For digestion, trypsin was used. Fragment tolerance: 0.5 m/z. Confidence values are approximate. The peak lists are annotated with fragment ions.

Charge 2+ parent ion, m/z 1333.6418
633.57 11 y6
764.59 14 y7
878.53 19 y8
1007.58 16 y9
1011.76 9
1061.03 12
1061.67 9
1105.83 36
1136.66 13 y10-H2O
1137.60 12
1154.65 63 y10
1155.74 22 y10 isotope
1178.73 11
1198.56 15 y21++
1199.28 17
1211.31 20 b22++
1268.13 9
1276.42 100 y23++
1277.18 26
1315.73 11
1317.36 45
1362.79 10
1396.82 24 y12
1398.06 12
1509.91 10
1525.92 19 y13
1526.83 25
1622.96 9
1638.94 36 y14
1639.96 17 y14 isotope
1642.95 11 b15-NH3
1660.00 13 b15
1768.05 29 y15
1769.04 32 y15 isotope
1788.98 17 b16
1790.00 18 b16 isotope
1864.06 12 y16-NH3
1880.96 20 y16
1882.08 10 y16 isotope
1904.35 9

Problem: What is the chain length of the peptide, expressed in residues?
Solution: 24 residues in total.

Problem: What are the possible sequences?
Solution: DGVSVAQEIELENKFENMGAQMVK
Estimated confidence: 99%

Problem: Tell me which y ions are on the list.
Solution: y6, y7, y8, y9, y10, y12, y13, y14, y15, y16, y21 and y23.

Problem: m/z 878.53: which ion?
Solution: The peak at m/z 878.53 is the ion y8, which here means the last 8 residues (NMGAQMVK), charge 1+.